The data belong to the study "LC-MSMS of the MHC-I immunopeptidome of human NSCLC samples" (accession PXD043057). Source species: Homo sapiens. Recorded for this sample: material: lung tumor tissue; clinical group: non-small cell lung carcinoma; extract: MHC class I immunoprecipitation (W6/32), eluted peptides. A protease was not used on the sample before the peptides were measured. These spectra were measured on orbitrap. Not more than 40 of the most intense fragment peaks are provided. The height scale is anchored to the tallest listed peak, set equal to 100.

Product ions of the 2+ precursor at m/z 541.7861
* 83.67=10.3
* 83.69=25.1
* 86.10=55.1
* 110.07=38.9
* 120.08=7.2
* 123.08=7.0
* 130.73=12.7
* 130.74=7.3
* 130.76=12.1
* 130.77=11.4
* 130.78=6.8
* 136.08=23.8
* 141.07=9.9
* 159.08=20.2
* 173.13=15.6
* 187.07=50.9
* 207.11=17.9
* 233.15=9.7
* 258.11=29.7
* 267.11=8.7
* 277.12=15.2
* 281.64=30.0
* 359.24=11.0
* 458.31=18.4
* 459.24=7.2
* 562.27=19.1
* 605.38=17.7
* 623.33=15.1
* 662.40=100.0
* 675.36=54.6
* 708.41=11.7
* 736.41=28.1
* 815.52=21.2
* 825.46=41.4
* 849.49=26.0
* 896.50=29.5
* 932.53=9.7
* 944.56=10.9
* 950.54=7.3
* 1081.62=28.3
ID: GEAYGFVARI, 99%
Formula: C50H75N13O14 | Matched intensity: 46% | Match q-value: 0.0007 | Protein match: von Willebrand factor (VWF, P04275) | Residues: 131-140 | Species: Homo sapiens | Precursor neutral mass: 1081.558 Da | Residues whose order the peaks leave open: G1-E2, A8-I10
What each peak is: 359.24 y3; 458.31 y4; 605.38 y5; 662.40 y6; 825.46 y7; 896.50 y8; 187.07 b2; 258.11 b3; 159.08 a2; 86.10 immonium L/I; 120.08 immonium F; 136.08 immonium Y
Probable co-eluting peptide: SEIRHLLTL [z=2] - 233.15 y2; 623.33 b5; 736.41 b6; 849.49 b7; 950.54 b8